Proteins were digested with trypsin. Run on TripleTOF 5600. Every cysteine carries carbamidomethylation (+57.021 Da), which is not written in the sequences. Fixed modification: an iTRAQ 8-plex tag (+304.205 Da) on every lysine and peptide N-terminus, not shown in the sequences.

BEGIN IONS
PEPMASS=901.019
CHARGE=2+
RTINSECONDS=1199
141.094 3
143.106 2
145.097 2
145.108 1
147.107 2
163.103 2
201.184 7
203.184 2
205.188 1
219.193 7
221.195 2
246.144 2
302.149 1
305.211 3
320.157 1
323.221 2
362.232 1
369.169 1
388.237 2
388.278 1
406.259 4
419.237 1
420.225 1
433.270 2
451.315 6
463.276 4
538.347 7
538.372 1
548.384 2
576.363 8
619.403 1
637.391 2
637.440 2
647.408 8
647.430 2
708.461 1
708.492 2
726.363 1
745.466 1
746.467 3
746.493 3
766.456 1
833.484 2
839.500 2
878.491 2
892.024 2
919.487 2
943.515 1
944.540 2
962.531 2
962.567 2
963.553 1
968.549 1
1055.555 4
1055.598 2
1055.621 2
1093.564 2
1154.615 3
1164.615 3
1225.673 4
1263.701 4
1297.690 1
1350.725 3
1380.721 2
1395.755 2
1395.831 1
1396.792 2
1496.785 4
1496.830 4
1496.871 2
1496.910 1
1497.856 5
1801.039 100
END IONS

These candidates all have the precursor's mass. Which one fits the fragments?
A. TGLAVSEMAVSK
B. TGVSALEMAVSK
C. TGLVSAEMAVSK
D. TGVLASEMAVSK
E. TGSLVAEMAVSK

The answer is A, TGLAVSEMAVSK. Matched b and y ions stand at 17 for A, 12 for B, 14 for C, 14 for D and 12 for E.

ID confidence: high, 99%
Identified fragments: 302.149 -> int MAV | 305.211 -> tag ion | 406.259 -> b1 | 451.315 -> y1 | 463.276 -> b2 | 538.347 -> y2 | 576.363 -> b3 | 619.403 -> y3-H2O | 647.408 -> b4 | 708.461 -> y4 | 746.467 -> b5 | 833.484 -> b6 | 839.500 -> y5 | 892.024 -> precursor-H2O^2+ | 944.540 -> b7-H2O | 962.531 -> b7 | 968.549 -> y6 | 1055.555 -> y7 | 1093.564 -> b8 | 1154.615 -> y8 | 1164.615 -> b9 | 1225.673 -> y9 | 1263.701 -> b10 | 1350.725 -> b11 | 1395.755 -> y11